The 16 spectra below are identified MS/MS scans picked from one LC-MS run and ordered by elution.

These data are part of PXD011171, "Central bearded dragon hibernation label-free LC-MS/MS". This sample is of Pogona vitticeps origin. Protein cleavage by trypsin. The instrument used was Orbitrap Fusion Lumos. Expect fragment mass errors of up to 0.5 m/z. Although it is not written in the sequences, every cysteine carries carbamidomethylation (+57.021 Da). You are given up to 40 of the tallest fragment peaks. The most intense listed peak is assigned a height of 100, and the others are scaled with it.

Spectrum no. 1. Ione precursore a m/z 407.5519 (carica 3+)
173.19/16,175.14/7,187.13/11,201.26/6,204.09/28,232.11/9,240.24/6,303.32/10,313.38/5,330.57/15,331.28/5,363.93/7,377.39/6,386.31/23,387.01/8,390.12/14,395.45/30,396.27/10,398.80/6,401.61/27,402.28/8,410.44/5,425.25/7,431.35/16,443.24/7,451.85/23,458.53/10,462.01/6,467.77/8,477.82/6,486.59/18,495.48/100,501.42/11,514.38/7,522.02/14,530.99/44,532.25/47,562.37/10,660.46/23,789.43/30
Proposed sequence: CASLEKTKQR
How sure: 99%
Modifications: only the fixed ones
Chemical formula: C49H89N17O17S
Precursor error: -0.4 ppm
Matched intensity: 70%
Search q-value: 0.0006
Labelled peaks:
173.19/16 (?),175.14/7 (y1),187.13/11 (?),201.26/6 (?),204.09/28 (a2),232.11/9 (b2),240.24/6 (?),303.32/10 (y2),313.38/5 (?),330.57/15 (y8+++ or y5++),331.28/5 (?),363.93/7 (?),377.39/6 (?),386.31/23 (y6-H2O++),387.01/8 (?),390.12/14 (?),395.45/30 (y6++),396.27/10 (?),398.80/6 (?),401.61/27 (parent-H2O+++),402.28/8 (?),410.44/5 (?),425.25/7 (?),431.35/16 (y3),443.24/7 (?),451.85/23 (y7++),458.53/10 (?),462.01/6 (?),467.77/8 (?),477.82/6 (?),486.59/18 (?),495.48/100 (y8++),501.42/11 (?),514.38/7 (y4-H2O),522.02/14 (y9-H2O++),530.99/44 (y9++),532.25/47 (y4),562.37/10 (?),660.46/23 (y5),789.43/30 (y6)

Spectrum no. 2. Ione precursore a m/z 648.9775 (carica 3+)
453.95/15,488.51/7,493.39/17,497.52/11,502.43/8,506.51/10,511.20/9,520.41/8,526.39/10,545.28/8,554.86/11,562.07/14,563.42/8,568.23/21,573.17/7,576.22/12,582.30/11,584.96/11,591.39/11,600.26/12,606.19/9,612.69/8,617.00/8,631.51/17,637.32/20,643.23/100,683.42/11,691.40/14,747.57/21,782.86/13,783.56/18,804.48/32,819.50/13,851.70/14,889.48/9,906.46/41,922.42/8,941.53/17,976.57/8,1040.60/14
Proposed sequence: ENHAKADSSVSQEQMRK
How sure: 99%
Modifications: none
Chemical formula: C77H129N27O30S
Precursor error: -0.7 ppm
Matched intensity: 51%
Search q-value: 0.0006
Organism: Pogona vitticeps
Labelled peaks:
453.95/15 (y7++),488.51/7 (?),493.39/17 (?),497.52/11 (?),502.43/8 (?),506.51/10 (?),511.20/9 (?),520.41/8 (b10++),526.39/10 (?),545.28/8 (y4-NH3),554.86/11 (b11-H2O++),562.07/14 (?),563.42/8 (b5-NH3),568.23/21 (y15+++),573.17/7 (?),576.22/12 (?),582.30/11 (?),584.96/11 (?),591.39/11 (?),600.26/12 (?),606.19/9 (y16+++),612.69/8 (?),617.00/8 (?),631.51/17 (?),637.32/20 (?),643.23/100 (parent-H2O+++),683.42/11 (y12++ or b13-H2O++),691.40/14 (y5),747.57/21 (y13++ or b14-H2O++),782.86/13 (y14++),783.56/18 (?),804.48/32 (?),819.50/13 (y6),851.70/14 (y15++),889.48/9 (y7-NH3),906.46/41 (y7),922.42/8 (?),941.53/17 (?),976.57/8 (?),1040.60/14 (?)

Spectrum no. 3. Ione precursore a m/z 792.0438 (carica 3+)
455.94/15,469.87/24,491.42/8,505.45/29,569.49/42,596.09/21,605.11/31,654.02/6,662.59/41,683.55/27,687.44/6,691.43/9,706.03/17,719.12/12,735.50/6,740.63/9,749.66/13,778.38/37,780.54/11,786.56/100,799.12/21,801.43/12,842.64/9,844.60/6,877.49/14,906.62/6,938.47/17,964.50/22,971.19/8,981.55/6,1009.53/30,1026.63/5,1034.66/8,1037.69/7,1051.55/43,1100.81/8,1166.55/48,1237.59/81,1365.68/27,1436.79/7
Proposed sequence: TAQTRENHAKADSSVSQEQMR
How sure: 99%
Modifications: none
Chemical formula: C93H156N34O37S
Precursor error: +0.2 ppm
Matched intensity: 83%
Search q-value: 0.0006
Organism: Pogona vitticeps
Labelled peaks:
455.94/15 (y12+++),469.87/24 (b8++),491.42/8 (?),505.45/29 (b9++),569.49/42 (b10++),596.09/21 (b11-H2O++),605.11/31 (b11++),654.02/6 (?),662.59/41 (b12++),683.55/27 (y12++),687.44/6 (b6),691.43/9 (y5),706.03/17 (b13++),719.12/12 (y13++),735.50/6 (?),740.63/9 (b14-H2O++),749.66/13 (b14++),778.38/37 (y6),780.54/11 (?),786.56/100 (?),799.12/21 (b15++),801.43/12 (b7),842.64/9 (b16++),844.60/6 (y15++),877.49/14 (y7),906.62/6 (b17++),938.47/17 (b8),964.50/22 (y8),971.19/8 (b18++),981.55/6 (a9),1009.53/30 (b9),1026.63/5 (?),1034.66/8 (?),1037.69/7 (y18++),1051.55/43 (y9),1100.81/8 (b20++),1166.55/48 (y10),1237.59/81 (y11),1365.68/27 (y12),1436.79/7 (y13)

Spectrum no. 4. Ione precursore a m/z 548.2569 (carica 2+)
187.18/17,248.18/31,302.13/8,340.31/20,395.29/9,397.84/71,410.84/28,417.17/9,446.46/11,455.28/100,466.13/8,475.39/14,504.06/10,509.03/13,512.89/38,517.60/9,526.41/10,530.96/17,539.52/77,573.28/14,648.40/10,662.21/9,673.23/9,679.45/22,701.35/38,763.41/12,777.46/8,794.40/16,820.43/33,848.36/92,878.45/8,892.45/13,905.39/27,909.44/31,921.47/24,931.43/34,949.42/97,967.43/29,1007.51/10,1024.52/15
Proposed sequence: ADDDRQFTK
How sure: 99%
Modifications: none
Chemical formula: C45H70N14O18
Precursor error: -0.0 ppm
Matched intensity: 77%
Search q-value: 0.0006
Organism: Pogona vitticeps
Labelled peaks:
187.18/17 (b2),248.18/31 (y2),302.13/8 (b3),340.31/20 (y5++),395.29/9 (y3),397.84/71 (y6++),410.84/28 (?),417.17/9 (b4),446.46/11 (?),455.28/100 (y7++),466.13/8 (?),475.39/14 (b8++),504.06/10 (?),509.03/13 (?),512.89/38 (y8++),517.60/9 (?),526.41/10 (?),530.96/17 (?),539.52/77 (parent-H2O++),573.28/14 (b5),648.40/10 (?),662.21/9 (?),673.23/9 (?),679.45/22 (y5),701.35/38 (b6),763.41/12 (?),777.46/8 (y6-NH3),794.40/16 (y6),820.43/33 (?),848.36/92 (b7),878.45/8 (?),892.45/13 (y7-NH3),905.39/27 (?),909.44/31 (y7),921.47/24 (a8),931.43/34 (b8-H2O),949.42/97 (b8),967.43/29 (?),1007.51/10 (y8-NH3),1024.52/15 (y8)

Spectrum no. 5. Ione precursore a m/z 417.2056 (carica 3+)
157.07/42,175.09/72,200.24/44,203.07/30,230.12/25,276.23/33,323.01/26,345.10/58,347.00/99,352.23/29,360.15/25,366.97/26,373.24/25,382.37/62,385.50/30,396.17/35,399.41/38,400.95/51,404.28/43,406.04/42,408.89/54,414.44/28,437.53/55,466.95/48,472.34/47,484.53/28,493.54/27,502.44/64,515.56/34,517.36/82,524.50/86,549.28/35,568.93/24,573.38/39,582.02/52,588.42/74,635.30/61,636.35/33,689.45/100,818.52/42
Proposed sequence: SDDNETALKTR
How sure: 99%
Modifications: none
Chemical formula: C49H84N16O22
Precursor error: +0.3 ppm
Matched intensity: 40%
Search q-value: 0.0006
Organism: Pogona vitticeps
Labelled peaks:
157.07/42 (?),175.09/72 (y1 or a2),200.24/44 (?),203.07/30 (b2),230.12/25 (?),276.23/33 (y2),323.01/26 (?),345.10/58 (y6++),347.00/99 (?),352.23/29 (?),360.15/25 (?),366.97/26 (b7++),373.24/25 (?),382.37/62 (?),385.50/30 (?),396.17/35 (?),399.41/38 (?),400.95/51 (?),404.28/43 (y3),406.04/42 (?),408.89/54 (?),414.44/28 (?),437.53/55 (?),466.95/48 (y8++),472.34/47 (?),484.53/28 (?),493.54/27 (?),502.44/64 (?),515.56/34 (?),517.36/82 (y4),524.50/86 (y9++),549.28/35 (?),568.93/24 (?),573.38/39 (?),582.02/52 (y10++),588.42/74 (y5),635.30/61 (?),636.35/33 (?),689.45/100 (y6),818.52/42 (y7)

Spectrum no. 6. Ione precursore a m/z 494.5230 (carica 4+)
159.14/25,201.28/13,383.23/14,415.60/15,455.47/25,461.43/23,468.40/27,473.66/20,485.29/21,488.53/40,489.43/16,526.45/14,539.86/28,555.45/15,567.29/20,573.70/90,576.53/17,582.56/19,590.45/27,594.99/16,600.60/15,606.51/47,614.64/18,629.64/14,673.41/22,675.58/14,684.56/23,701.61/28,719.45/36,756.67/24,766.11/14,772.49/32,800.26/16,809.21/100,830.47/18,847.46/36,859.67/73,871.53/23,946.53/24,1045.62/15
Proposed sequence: SAVTSQEKVVVQEESVKK
How sure: 99%
Modifications: none
Chemical formula: C84H147N23O31
Precursor error: -0.2 ppm
Matched intensity: 57%
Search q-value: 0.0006
Organism: Pogona vitticeps
Labelled peaks:
159.14/25 (b2),201.28/13 (?),383.23/14 (?),415.60/15 (?),455.47/25 (?),461.43/23 (y4),468.40/27 (?),473.66/20 (?),485.29/21 (?),488.53/40 (?),489.43/16 (?),526.45/14 (?),539.86/28 (y14+++),555.45/15 (?),567.29/20 (?),573.70/90 (y15+++),576.53/17 (?),582.56/19 (?),590.45/27 (y5),594.99/16 (?),600.60/15 (?),606.51/47 (y16+++),614.64/18 (?),629.64/14 (?),673.41/22 (?),675.58/14 (?),684.56/23 (b13-H2O++),701.61/28 (y12++),719.45/36 (y6),756.67/24 (y13-H2O++),766.11/14 (?),772.49/32 (?),800.26/16 (?),809.21/100 (y14++),830.47/18 (y7-NH3),847.46/36 (y7),859.67/73 (y15++),871.53/23 (?),946.53/24 (y8),1045.62/15 (y9)

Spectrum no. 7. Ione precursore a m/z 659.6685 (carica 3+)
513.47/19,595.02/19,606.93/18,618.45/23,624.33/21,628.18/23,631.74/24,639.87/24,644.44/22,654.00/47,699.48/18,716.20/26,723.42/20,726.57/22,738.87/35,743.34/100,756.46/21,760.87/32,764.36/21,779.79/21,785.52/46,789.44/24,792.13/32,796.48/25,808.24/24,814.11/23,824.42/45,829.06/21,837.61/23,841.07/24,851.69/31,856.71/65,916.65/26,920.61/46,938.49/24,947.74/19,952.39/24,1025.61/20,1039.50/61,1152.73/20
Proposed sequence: HKELESTLSQYQKEEK
How sure: 99%
Modifications: none
Chemical formula: C85H137N23O31
Precursor error: -0.7 ppm
Matched intensity: 37%
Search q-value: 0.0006
Organism: Pogona vitticeps
Labelled peaks:
513.47/19 (b9++),595.02/19 (?),606.93/18 (?),618.45/23 (?),624.33/21 (?),628.18/23 (?),631.74/24 (?),639.87/24 (?),644.44/22 (?),654.00/47 (parent-H2O+++),699.48/18 (?),716.20/26 (?),723.42/20 (?),726.57/22 (?),738.87/35 (?),743.34/100 (?),756.46/21 (?),760.87/32 (?),764.36/21 (?),779.79/21 (?),785.52/46 (?),789.44/24 (?),792.13/32 (y13++),796.48/25 (?),808.24/24 (?),814.11/23 (?),824.42/45 (y6),829.06/21 (?),837.61/23 (?),841.07/24 (?),851.69/31 (b14++),856.71/65 (y14++),916.65/26 (?),920.61/46 (y15++),938.49/24 (b8),947.74/19 (?),952.39/24 (y7),1025.61/20 (b9),1039.50/61 (y8),1152.73/20 (y9)

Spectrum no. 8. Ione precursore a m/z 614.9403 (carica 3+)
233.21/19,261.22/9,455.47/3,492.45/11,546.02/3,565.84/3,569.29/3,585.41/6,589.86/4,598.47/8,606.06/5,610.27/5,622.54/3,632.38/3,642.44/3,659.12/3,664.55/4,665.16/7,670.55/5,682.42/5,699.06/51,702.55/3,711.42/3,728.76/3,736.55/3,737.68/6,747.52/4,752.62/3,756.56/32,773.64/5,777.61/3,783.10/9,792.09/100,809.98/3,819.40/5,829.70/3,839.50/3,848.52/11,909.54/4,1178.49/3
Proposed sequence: FLADGGSPDTCDEFRR
How sure: 90%
Modifications: only the fixed ones
Chemical formula: C77H115N23O28S
Precursor error: -0.6 ppm
Matched intensity: 70%
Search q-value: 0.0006
Organism: Pogona vitticeps
Labelled peaks:
233.21/19 (a2),261.22/9 (b2),455.47/3 (?),492.45/11 (y7++),546.02/3 (?),565.84/3 (?),569.29/3 (?),585.41/6 (?),589.86/4 (?),598.47/8 (y9++),606.06/5 (?),610.27/5 (?),622.54/3 (?),632.38/3 (?),642.44/3 (?),659.12/3 (?),664.55/4 (?),665.16/7 (?),670.55/5 (y11++),682.42/5 (?),699.06/51 (y12++),702.55/3 (?),711.42/3 (?),728.76/3 (?),736.55/3 (?),737.68/6 (?),747.52/4 (?),752.62/3 (?),756.56/32 (y13++),773.64/5 (?),777.61/3 (?),783.10/9 (y14-H2O++),792.09/100 (y14++),809.98/3 (?),819.40/5 (?),829.70/3 (?),839.50/3 (?),848.52/11 (y15++),909.54/4 (?),1178.49/3 (y9-NH3)

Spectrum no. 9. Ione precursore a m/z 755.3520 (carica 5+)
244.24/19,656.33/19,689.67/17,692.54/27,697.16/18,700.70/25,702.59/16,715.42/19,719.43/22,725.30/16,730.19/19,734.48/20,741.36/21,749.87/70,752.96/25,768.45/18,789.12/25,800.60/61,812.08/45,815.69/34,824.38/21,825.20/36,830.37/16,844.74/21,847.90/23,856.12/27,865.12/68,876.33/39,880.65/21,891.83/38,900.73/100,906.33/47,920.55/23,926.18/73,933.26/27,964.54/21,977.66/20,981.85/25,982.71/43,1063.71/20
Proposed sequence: QKHLENITSPPDSEAYYAETDSDADNIAQEKHR
How sure: 90%
Modifications: none
Chemical formula: C159H242N46O61
Precursor error: -0.3 ppm
Matched intensity: 42%
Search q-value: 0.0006
Organism: Pogona vitticeps
Labelled peaks:
244.24/19 (?),656.33/19 (?),689.67/17 (?),692.54/27 (y12++),697.16/18 (y5),700.70/25 (?),702.59/16 (?),715.42/19 (?),719.43/22 (?),725.30/16 (?),730.19/19 (?),734.48/20 (?),741.36/21 (?),749.87/70 (y13++),752.96/25 (?),768.45/18 (y6),789.12/25 (b14++),800.60/61 (y14++),812.08/45 (?),815.69/34 (?),824.38/21 (b15++),825.20/36 (?),830.37/16 (?),844.74/21 (?),847.90/23 (?),856.12/27 (?),865.12/68 (y15++ or b23+++),876.33/39 (?),880.65/21 (?),891.83/38 (?),900.73/100 (y16++),906.33/47 (b16++),920.55/23 (?),926.18/73 (?),933.26/27 (?),964.54/21 (b8),977.66/20 (?),981.85/25 (y17++),982.71/43 (?),1063.71/20 (y18++)

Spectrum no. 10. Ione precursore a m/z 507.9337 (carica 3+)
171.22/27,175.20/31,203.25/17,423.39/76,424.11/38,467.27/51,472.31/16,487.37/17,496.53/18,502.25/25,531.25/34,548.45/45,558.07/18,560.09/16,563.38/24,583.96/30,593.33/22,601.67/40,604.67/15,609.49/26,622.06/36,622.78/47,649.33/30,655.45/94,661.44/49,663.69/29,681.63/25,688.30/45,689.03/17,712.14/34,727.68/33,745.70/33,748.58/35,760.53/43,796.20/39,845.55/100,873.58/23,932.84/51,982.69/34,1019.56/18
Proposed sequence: CCSGAIIVLTKSGR
How sure: 99%
Modifications: only the fixed ones
Chemical formula: C62H112N20O20S2
Precursor error: -0.7 ppm
Matched intensity: 25%
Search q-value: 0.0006
Organism: Pogona vitticeps
Labelled peaks:
171.22/27 (?),175.20/31 (y1),203.25/17 (?),423.39/76 (?),424.11/38 (?),467.27/51 (?),472.31/16 (?),487.37/17 (?),496.53/18 (?),502.25/25 (parent-H2O+++),531.25/34 (?),548.45/45 (y5),558.07/18 (y11++),560.09/16 (?),563.38/24 (?),583.96/30 (?),593.33/22 (b11-H2O++),601.67/40 (y12++),604.67/15 (?),609.49/26 (?),622.06/36 (?),622.78/47 (?),649.33/30 (b6),655.45/94 (?),661.44/49 (y6),663.69/29 (?),681.63/25 (y13++),688.30/45 (?),689.03/17 (?),712.14/34 (?),727.68/33 (?),745.70/33 (?),748.58/35 (?),760.53/43 (y7),796.20/39 (?),845.55/100 (?),873.58/23 (y8),932.84/51 (?),982.69/34 (?),1019.56/18 (?)

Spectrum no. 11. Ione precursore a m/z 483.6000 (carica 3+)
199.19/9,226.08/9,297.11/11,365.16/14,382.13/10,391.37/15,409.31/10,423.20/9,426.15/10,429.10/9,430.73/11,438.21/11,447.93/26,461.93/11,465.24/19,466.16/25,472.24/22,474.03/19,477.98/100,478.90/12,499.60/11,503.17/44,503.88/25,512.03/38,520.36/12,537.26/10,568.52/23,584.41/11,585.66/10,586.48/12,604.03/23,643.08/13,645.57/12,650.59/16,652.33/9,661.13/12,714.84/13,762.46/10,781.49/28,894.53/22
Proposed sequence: QNALQLSDRLYK
How sure: 99%
Modifications: none
Chemical formula: C63H105N19O20
Precursor error: -0.1 ppm
Matched intensity: 55%
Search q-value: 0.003
Organism: Pogona vitticeps
Labelled peaks:
199.19/9 (?),226.08/9 (b2-NH3),297.11/11 (b3-NH3),365.16/14 (?),382.13/10 (?),391.37/15 (y6++),409.31/10 (b4-H2O),423.20/9 (y3),426.15/10 (?),429.10/9 (?),430.73/11 (?),438.21/11 (?),447.93/26 (y7++),461.93/11 (?),465.24/19 (?),466.16/25 (?),472.24/22 (?),474.03/19 (?),477.98/100 (parent-H2O+++),478.90/12 (?),499.60/11 (?),503.17/44 (y8-H2O++ or y8-NH3++),503.88/25 (?),512.03/38 (y8++),520.36/12 (?),537.26/10 (b5-H2O),568.52/23 (y9++),584.41/11 (?),585.66/10 (?),586.48/12 (?),604.03/23 (y10++),643.08/13 (b11-H2O++),645.57/12 (?),650.59/16 (?),652.33/9 (?),661.13/12 (y11++),714.84/13 (?),762.46/10 (?),781.49/28 (y6),894.53/22 (y7)

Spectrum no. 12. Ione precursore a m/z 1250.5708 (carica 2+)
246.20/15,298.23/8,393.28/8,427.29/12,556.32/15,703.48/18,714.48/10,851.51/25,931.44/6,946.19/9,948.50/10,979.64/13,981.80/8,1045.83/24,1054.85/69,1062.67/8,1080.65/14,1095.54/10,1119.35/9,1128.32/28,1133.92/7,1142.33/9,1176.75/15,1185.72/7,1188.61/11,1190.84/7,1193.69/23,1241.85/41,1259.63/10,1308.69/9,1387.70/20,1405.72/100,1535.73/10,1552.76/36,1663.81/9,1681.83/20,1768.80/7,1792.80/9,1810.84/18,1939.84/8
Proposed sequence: MNFPAEEEFPDLTKHNNHMAK
How sure: 99%
Modifications: none
Chemical formula: C109H162N30O34S2
Precursor error: -1.6 ppm
Matched intensity: 82%
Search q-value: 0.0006
Organism: Pogona vitticeps
Labelled peaks:
246.20/15 (b2),298.23/8 (?),393.28/8 (b3),427.29/12 (?),556.32/15 (?),703.48/18 (y12++),714.48/10 (y6),851.51/25 (y7),931.44/6 (b8-NH3),946.19/9 (?),948.50/10 (b8),979.64/13 (y8),981.80/8 (?),1045.83/24 (y18-H2O++),1054.85/69 (y18++),1062.67/8 (y9-H2O),1080.65/14 (y9),1095.54/10 (b9),1119.35/9 (y19-H2O++),1128.32/28 (y19++),1133.92/7 (?),1142.33/9 (b19++),1176.75/15 (?),1185.72/7 (?),1188.61/11 (?),1190.84/7 (?),1193.69/23 (y10),1241.85/41 (parent-H2O++),1259.63/10 (?),1308.69/9 (y11),1387.70/20 (y12-H2O),1405.72/100 (y12),1535.73/10 (?),1552.76/36 (y13),1663.81/9 (y14-H2O),1681.83/20 (y14),1768.80/7 (b15-H2O),1792.80/9 (?),1810.84/18 (y15),1939.84/8 (y16)

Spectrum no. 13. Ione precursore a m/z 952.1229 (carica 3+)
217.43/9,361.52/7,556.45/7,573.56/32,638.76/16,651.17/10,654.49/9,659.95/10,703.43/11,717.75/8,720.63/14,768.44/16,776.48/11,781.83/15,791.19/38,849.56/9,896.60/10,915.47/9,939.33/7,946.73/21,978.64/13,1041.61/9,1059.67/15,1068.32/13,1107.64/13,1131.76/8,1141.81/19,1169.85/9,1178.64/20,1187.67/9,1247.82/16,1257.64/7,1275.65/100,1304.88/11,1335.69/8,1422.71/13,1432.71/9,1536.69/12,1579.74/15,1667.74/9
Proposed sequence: PFGNTHNKYKMNFPAEEEFPDLTK
How sure: 99%
Modifications: none
Chemical formula: C130H188N32O39S
Precursor error: +1.3 ppm
Matched intensity: 77%
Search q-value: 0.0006
Organism: Pogona vitticeps
Labelled peaks:
217.43/9 (a2),361.52/7 (y3),556.45/7 (y5-NH3),573.56/32 (y5),638.76/16 (y11++),651.17/10 (?),654.49/9 (b6),659.95/10 (b11++),703.43/11 (?),717.75/8 (?),720.63/14 (y6),768.44/16 (b7),776.48/11 (?),781.83/15 (b13-H2O++ or b13-NH3++),791.19/38 (?),849.56/9 (y7),896.60/10 (b8),915.47/9 (?),939.33/7 (b16++),946.73/21 (?),978.64/13 (y8),1041.61/9 (b9-H2O),1059.67/15 (b9),1068.32/13 (b18++),1107.64/13 (y9),1131.76/8 (?),1141.81/19 (b19++),1169.85/9 (y19++),1178.64/20 (y10),1187.67/9 (b10),1247.82/16 (b21++),1257.64/7 (y11-H2O),1275.65/100 (y11),1304.88/11 (?),1335.69/8 (?),1422.71/13 (y12),1432.71/9 (b12),1536.69/12 (y13),1579.74/15 (b13),1667.74/9 (y14)

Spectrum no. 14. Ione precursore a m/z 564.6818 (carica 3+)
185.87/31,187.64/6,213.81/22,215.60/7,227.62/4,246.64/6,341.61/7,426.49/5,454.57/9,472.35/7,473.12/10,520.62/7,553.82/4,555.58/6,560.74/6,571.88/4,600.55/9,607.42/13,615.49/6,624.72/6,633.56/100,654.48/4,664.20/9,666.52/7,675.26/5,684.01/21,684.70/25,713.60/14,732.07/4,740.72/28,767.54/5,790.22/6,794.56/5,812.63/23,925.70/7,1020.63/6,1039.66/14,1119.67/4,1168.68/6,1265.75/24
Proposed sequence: IVITPENIVLKPEVK
How sure: 99%
Modifications: none
Chemical formula: C79H138N18O22
Precursor error: +0.2 ppm
Matched intensity: 58%
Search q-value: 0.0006
Organism: Pogona vitticeps
Labelled peaks:
185.87/31 (?),187.64/6 (?),213.81/22 (?),215.60/7 (?),227.62/4 (?),246.64/6 (?),341.61/7 (?),426.49/5 (?),454.57/9 (y8-H2O++),472.35/7 (y4),473.12/10 (?),520.62/7 (y9++),553.82/4 (?),555.58/6 (?),560.74/6 (?),571.88/4 (?),600.55/9 (y5),607.42/13 (?),615.49/6 (?),624.72/6 (?),633.56/100 (y11++),654.48/4 (?),664.20/9 (?),666.52/7 (?),675.26/5 (?),684.01/21 (y12++),684.70/25 (?),713.60/14 (y6),732.07/4 (?),740.72/28 (y13++),767.54/5 (b7),790.22/6 (y14++),794.56/5 (y7-H2O),812.63/23 (y7),925.70/7 (y8),1020.63/6 (?),1039.66/14 (y9),1119.67/4 (?),1168.68/6 (y10),1265.75/24 (y11)

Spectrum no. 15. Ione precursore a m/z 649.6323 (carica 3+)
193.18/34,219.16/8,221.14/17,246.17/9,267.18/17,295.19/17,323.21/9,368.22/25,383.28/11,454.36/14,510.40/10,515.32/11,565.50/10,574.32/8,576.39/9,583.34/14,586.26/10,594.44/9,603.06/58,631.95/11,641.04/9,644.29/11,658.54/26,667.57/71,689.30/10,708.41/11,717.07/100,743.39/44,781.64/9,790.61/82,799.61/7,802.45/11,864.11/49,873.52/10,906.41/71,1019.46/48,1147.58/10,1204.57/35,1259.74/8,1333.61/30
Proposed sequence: GYFFVEGQLYCEAHAR
How sure: 99%
Modifications: only the fixed ones
Chemical formula: C89H123N23O25S
Precursor error: -1.6 ppm
Matched intensity: 84%
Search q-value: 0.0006
Organism: Pogona vitticeps
Labelled peaks:
193.18/34 (a2),219.16/8 (?),221.14/17 (b2),246.17/9 (y2),267.18/17 (?),295.19/17 (?),323.21/9 (?),368.22/25 (b3),383.28/11 (y3),454.36/14 (y4),510.40/10 (y8++),515.32/11 (b4),565.50/10 (y9-H2O++),574.32/8 (y9++),576.39/9 (y14+++),583.34/14 (y5),586.26/10 (?),594.44/9 (?),603.06/58 (y10++ or b10++),631.95/11 (?),641.04/9 (?),644.29/11 (?),658.54/26 (y11-H2O++),667.57/71 (y11++),689.30/10 (?),708.41/11 (?),717.07/100 (y12++),743.39/44 (y6 or b6),781.64/9 (y13-H2O++),790.61/82 (y13++),799.61/7 (?),802.45/11 (?),864.11/49 (y14++),873.52/10 (?),906.41/71 (y7),1019.46/48 (y8),1147.58/10 (y9),1204.57/35 (y10 or b10),1259.74/8 (?),1333.61/30 (y11)

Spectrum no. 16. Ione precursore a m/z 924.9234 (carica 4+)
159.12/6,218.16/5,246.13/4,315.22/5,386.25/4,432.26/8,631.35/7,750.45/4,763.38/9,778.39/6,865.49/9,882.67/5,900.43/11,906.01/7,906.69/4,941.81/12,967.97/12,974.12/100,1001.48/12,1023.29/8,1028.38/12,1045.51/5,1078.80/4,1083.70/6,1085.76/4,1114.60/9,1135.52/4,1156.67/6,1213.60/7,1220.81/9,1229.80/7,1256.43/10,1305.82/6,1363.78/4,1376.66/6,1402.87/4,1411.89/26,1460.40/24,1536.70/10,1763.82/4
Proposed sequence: NMWQAFPPDVAGNVDYKNICYVITHGEDKEGE
How sure: 99%
Modifications: only the fixed ones
Chemical formula: C163H238N42O53S2
Precursor error: -0.4 ppm
Matched intensity: 80%
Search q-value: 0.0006
Organism: Pogona vitticeps
Labelled peaks:
159.12/6 (imm W),218.16/5 (a2),246.13/4 (b2),315.22/5 (?),386.25/4 (?),432.26/8 (b3),631.35/7 (b5),750.45/4 (a6),763.38/9 (y7),778.39/6 (b6),865.49/9 (?),882.67/5 (y15++),900.43/11 (y8),906.01/7 (?),906.69/4 (?),941.81/12 (y25+++),967.97/12 (?),974.12/100 (y26+++),1001.48/12 (y9),1023.29/8 (?),1028.38/12 (y17++),1045.51/5 (?),1078.80/4 (?),1083.70/6 (?),1085.76/4 (y18++),1114.60/9 (y10),1135.52/4 (y19++),1156.67/6 (?),1213.60/7 (y11),1220.81/9 (y21++),1229.80/7 (?),1256.43/10 (y22++),1305.82/6 (y23++),1363.78/4 (?),1376.66/6 (y12),1402.87/4 (y25-H2O++),1411.89/26 (y25++),1460.40/24 (y26++),1536.70/10 (y13),1763.82/4 (y15)